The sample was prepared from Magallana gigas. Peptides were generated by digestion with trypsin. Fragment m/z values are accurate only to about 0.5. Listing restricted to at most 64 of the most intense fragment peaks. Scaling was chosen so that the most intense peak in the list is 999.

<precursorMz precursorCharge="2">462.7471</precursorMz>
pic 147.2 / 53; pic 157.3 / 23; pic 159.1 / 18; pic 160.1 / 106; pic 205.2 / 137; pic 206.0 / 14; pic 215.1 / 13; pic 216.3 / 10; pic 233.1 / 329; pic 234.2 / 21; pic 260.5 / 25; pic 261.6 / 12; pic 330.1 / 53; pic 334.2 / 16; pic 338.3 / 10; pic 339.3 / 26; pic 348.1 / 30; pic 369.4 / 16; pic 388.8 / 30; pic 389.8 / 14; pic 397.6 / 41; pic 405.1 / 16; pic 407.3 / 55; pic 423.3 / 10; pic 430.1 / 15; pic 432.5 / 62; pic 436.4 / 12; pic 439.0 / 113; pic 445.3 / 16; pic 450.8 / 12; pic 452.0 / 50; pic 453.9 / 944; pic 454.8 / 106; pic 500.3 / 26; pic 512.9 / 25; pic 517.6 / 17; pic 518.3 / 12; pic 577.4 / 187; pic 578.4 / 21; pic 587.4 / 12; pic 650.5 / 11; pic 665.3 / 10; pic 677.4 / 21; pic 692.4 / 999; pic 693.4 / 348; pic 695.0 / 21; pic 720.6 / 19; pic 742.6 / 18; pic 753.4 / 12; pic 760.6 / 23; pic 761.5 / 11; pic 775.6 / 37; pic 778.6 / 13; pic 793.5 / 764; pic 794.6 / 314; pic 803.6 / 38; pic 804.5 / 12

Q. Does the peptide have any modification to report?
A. None to report.

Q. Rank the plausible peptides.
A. {"MTDGLFLK": "firm"}

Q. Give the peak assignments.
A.
147.2 → y1
205.2 → a2
233.1 → b2
330.1 → b3-H2O
348.1 → b3
407.3 → y3
453.9 → prec-H2O(2+)
500.3 → b5-H2O
577.4 → y5
578.4 → y5 iso1
692.4 → y6
693.4 → y6 iso1
775.6 → y7-H2O
793.5 → y7
794.6 → y7 iso1